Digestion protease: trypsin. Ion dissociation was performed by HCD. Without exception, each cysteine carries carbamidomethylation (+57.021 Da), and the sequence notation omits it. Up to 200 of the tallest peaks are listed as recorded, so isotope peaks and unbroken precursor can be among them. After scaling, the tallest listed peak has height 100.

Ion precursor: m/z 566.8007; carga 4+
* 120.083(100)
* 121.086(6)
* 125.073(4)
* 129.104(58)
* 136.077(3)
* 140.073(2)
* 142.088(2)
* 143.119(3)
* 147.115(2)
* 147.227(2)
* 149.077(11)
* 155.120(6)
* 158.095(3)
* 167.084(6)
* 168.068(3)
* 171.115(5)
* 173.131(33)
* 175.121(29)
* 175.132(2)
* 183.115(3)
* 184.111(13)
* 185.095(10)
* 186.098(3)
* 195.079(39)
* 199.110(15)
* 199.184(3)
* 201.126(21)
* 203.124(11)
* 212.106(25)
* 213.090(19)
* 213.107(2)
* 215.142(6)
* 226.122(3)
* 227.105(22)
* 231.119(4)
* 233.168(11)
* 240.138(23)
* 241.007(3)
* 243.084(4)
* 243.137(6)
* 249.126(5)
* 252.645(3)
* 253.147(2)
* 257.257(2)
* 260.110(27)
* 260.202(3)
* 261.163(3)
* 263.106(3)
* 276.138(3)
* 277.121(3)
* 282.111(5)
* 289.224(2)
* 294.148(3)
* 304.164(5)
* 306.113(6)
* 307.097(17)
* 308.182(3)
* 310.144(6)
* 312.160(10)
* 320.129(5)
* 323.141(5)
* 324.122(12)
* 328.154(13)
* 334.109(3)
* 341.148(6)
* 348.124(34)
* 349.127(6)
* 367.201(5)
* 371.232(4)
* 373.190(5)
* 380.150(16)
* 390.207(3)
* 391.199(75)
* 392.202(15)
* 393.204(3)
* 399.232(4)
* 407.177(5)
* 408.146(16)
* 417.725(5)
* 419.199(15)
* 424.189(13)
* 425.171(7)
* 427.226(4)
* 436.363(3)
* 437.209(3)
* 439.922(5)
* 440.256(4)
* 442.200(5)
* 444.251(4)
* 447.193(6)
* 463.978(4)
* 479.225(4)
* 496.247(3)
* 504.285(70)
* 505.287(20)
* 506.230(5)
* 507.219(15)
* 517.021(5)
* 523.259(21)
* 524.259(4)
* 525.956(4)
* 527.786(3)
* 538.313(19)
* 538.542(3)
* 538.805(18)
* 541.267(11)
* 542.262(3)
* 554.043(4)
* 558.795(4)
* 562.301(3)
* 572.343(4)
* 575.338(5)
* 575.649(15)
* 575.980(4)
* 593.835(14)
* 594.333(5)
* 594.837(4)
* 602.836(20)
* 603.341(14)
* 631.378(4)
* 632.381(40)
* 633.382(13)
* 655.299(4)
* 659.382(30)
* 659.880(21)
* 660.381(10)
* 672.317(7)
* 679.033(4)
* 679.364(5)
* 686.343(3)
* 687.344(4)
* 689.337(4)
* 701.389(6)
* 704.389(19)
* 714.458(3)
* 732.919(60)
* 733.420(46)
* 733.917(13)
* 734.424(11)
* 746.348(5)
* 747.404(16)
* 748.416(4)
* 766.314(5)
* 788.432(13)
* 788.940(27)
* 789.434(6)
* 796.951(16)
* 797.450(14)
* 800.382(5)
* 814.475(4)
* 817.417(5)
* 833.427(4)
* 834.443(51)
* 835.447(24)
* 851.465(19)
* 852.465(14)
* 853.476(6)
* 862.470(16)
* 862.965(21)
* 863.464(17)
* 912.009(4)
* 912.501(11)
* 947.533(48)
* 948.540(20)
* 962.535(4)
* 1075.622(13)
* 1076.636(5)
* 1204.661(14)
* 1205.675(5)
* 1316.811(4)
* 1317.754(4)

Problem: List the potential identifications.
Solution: NPETVMQFLEKLSDKLSER, probability 0.99

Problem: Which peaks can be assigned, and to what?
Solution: 120.083 [imm F]; 121.086 [imm F isotope]; 158.095 [y(1)-NH3]; 173.131 [TV-CO internal]; 175.121 [y(1)]; 183.115 [TV-H2O internal]; 184.111 [a(2)]; 195.079 [b(2)-NH3]; 199.110 [PE-CO internal]; 201.126 [TV internal]; 203.124 [VM-CO internal]; 212.106 [b(2)]; 213.107 [b(2) isotope]; 215.142 [LE-CO internal]; 227.105 [PE internal]; 231.119 [VM internal]; 233.168 [FL-CO internal]; 243.137 [LE internal]; 252.645 [y(4)^2+]; 253.147 [y(4)^2+ isotope]; 260.110 [MQ internal]; 261.163 [FL internal]; 276.138 [QF internal]; 304.164 [y(2)]; 308.182 [y(5)-NH3^2+]; 310.144 [PET-H2O internal]; 323.141 [b(3)-H2O]; 324.122 [b(3)-NH3]; 328.154 [PET internal]; 341.148 [b(3)]; 371.232 [LEK internal]; 373.190 [y(3)-H2O]; 390.207 [FLE internal]; 391.199 [y(3)]; 392.202 [y(3) isotope]; 393.204 [y(3) 2nd isotope]; 417.725 [y(7)^2+]; 424.189 [b(4)-H2O]; 425.171 [b(4)-NH3]; 427.226 [PETV internal]; 439.922 [y(11)^3+]; 440.256 [y(11)^3+ isotope]; 442.200 [b(4)]; 444.251 [KLSD internal]; 504.285 [y(4)]; 505.287 [y(4) isotope]; 523.259 [b(5)-H2O]; 524.259 [b(5)-H2O isotope]; 538.313 [y(9)^2+]; 541.267 [b(5)]; 562.301 [precursor-H2O^4+]; 593.835 [y(10)-H2O^2+]; 594.333 [y(10)-H2O^2+ isotope]; 594.837 [y(10)-H2O^2+ 2nd isotope]; 602.836 [y(10)^2+]; 603.341 [y(10)^2+ isotope]; 632.381 [y(5)]; 633.382 [y(5) isotope]; 659.382 [y(11)^2+]; 659.880 [y(11)^2+ isotope]; 660.381 [y(11)^2+ 2nd isotope]; 672.317 [b(6)]; 732.919 [y(12)^2+]; 733.420 [y(12)^2+ isotope]; 733.917 [y(12)^2+ 2nd isotope]; 734.424 [y(12)^2+ 3rd isotope]; 747.404 [y(6)]; 788.432 [y(13)-NH3^2+]; 796.951 [y(13)^2+]; 797.450 [y(13)^2+ isotope]; 800.382 [b(7)]; 817.417 [y(7)-NH3]; 834.443 [y(7)]; 835.447 [y(7) isotope]; 862.470 [y(14)^2+]; 862.965 [y(14)^2+ isotope]; 863.464 [y(14)^2+ 2nd isotope]; 912.009 [y(15)^2+]; 947.533 [y(8)]; 948.540 [y(8) isotope]; 962.535 [y(16)^2+]; 1075.622 [y(9)]; 1204.661 [y(10)]; 1317.754 [y(11)]

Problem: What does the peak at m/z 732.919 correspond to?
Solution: The peak at m/z 732.919 is the ion y(12)^2+, which here means the last 12 residues (FLEKLSDKLSER), charge 2+.

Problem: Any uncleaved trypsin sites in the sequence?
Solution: Number missed: 2, directly after K11 and K15.

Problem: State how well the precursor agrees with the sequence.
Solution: Since the calculated m/z is 566.7952, the error works out to +9.6 ppm.